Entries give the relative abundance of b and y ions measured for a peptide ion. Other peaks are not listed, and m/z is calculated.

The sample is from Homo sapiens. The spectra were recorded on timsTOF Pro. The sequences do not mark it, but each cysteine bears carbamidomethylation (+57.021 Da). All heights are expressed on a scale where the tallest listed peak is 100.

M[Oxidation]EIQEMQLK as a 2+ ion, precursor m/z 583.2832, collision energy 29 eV
260.20(82) [y2]
277.09(22) [b2]
388.26(22) [y3]
390.17(82) [b3]
518.23(38) [b4]
519.30(31) [y4]
647.27(51) [b5]
648.34(42) [y5]
776.40(75) [y6]
778.31(21) [b6]
889.48(100) [y7]
906.37(7) [b7]
1018.52(16) [y8]
1019.45(18) [b8]

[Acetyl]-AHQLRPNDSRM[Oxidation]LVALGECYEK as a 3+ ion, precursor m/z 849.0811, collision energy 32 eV
682.83(56) [b11++]
785.31(73) [y6]
786.38(18) [y13++]
788.90(59) [b13++]
824.42(57) [b14++]
880.96(100) [b15++]
909.48(49) [b16++]
969.43(38) [y8]
974.00(39) [b17++]
1061.51(46) [b9]
1148.06(26) [y19++]

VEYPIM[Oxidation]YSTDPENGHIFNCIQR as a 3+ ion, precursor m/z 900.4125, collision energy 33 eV
229.12(26) [b2]
392.18(78) [b3]
489.23(27) [b4]
544.28(58) [y8++]
576.29(32) [y4]
602.32(48) [b5]
742.86(51) [y12++]
749.35(40) [b6]
837.40(20) [y6]
850.89(100) [y14++]
875.37(68) [b15++]
894.41(70) [y15++]
912.42(52) [b7]
950.49(13) [y7]
975.94(51) [y16++]
999.45(20) [b8]
1005.45(21) [b17++]
1049.46(49) [y17++]
1087.55(32) [y8]
1106.00(46) [y18++]
1154.53(59) [y19++]
1215.52(32) [b10]
1236.06(40) [y20++]

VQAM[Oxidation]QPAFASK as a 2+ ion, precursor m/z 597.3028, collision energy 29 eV
228.13(40) [b2]
299.17(59) [b3]
305.18(42) [y3]
574.27(86) [b5]
620.34(63) [y6]
895.43(100) [y8]
966.47(50) [y9]

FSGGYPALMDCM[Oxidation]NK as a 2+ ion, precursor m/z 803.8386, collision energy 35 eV
292.13(31) [b3]
349.15(39) [b4]
408.19(28) [y3]
512.21(100) [b5]
568.22(36) [y4]
609.27(21) [b6]
680.30(22) [b7]
683.25(16) [y5]
793.39(6) [b8]
814.29(25) [y6]
924.43(9) [b9]
927.37(10) [y7]
998.41(19) [y8]
1039.46(37) [b10]
1095.46(43) [y9]

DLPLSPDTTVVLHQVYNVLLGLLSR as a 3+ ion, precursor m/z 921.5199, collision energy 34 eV
526.29(66) [b5]
545.34(32) [y5]
658.42(35) [y6]
756.44(95) [y13++]
1119.14(100) [y20++]
1147.68(36) [y10]
1162.65(92) [y21++]

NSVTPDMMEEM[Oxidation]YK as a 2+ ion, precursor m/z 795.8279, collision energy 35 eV
301.15(100) [b3]
402.20(47) [b4]
457.21(44) [y3]
499.25(28) [b5]
586.25(26) [y4]
715.30(21) [y5]
745.32(49) [b7]
977.38(8) [y7]
1189.46(11) [y9]
1290.51(47) [y10]

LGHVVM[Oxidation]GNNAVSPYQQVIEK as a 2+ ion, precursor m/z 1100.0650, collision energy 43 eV
308.17(100) [b3]
407.24(60) [b4]
616.37(23) [y5]
653.34(18) [b6]
710.37(99) [b7]
1004.54(45) [y8]
1009.49(28) [b10]
1108.56(7) [b11]

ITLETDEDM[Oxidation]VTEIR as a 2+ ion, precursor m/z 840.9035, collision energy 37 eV
288.20(60) [y2]
417.25(28) [y3]
457.27(98) [b4]
518.29(100) [y4]
558.31(74) [b5]
617.36(63) [y5]
673.34(17) [b6]
764.40(65) [y6]
802.38(90) [b7]
879.42(84) [y7]
917.41(37) [b8]
1008.47(27) [y8]
1123.49(44) [y9]
1163.51(49) [b10]
1224.54(7) [y10]
1353.58(18) [y11]
1393.60(18) [b12]

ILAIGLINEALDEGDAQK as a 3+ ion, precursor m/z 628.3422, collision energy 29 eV
227.18(31) [b2]
275.17(24) [y2]
298.21(33) [b3]
346.21(15) [y3]
411.30(21) [b4]
438.21(71) [y8++]
461.24(12) [y4]
468.32(23) [b5]
518.26(27) [y5]
581.40(100) [b6]
647.30(32) [y6]
651.81(32) [y12++]
694.49(20) [b7]
762.33(30) [y7]
793.41(29) [y15++]
808.53(26) [b8]
828.93(36) [y16++]
875.41(34) [y8]
885.47(42) [y17++]
937.57(56) [b9]
946.45(16) [y9]
1008.61(13) [b10]
1075.49(21) [y10]
1189.53(30) [y11]
1302.62(30) [y12]